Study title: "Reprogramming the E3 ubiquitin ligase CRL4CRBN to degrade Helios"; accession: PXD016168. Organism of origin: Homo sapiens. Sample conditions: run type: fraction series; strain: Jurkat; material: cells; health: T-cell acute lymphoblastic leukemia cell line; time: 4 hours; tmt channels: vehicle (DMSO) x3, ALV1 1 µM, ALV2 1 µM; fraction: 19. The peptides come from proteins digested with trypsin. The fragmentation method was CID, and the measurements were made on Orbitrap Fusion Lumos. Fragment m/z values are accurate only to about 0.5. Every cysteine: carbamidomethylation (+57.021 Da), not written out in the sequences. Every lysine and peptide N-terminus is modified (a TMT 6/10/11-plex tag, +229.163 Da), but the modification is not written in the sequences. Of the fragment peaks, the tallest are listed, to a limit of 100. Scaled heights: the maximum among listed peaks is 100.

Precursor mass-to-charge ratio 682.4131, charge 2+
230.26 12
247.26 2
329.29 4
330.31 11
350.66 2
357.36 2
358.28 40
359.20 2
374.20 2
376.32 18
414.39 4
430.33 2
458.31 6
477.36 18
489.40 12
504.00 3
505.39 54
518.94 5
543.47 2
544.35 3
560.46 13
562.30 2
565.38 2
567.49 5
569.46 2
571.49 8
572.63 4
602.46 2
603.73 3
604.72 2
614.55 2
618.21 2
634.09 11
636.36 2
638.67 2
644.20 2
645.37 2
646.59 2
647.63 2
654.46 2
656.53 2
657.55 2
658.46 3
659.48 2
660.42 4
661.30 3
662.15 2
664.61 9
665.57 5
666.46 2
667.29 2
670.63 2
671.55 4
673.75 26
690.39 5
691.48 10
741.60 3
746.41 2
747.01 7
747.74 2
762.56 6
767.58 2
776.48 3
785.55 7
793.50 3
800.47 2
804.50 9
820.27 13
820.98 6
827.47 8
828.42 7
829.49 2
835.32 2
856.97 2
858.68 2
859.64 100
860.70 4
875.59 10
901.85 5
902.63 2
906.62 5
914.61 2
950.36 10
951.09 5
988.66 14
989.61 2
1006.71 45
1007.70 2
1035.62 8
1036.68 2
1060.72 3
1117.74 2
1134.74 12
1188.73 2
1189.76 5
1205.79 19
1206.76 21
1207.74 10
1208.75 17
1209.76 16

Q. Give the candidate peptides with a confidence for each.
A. QFPAMALK
Chance of being right: 99%

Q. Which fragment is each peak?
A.
* 376.32 = y1
* 489.40 = y2
* 560.46 = y3
* 691.48 = y4
* 762.56 = y5
* 859.64 = y6
* 430.33 = y6(2+)
* 1006.71 = y7
* 504.00 = y7(2+)
* 358.28 = b1
* 505.39 = b2
* 602.46 = b3
* 804.50 = b5
* 875.59 = b6
* 988.66 = b7
* 543.47 = y3-NH3
* 656.53 = b4-NH3
* 330.31 = a1
* 477.36 = a2
* 776.48 = a5
* 673.75 = precursor-H2O(2+)
* 359.20 = b1 isotope
* 860.70 = y6 isotope
* 1007.70 = y7 isotope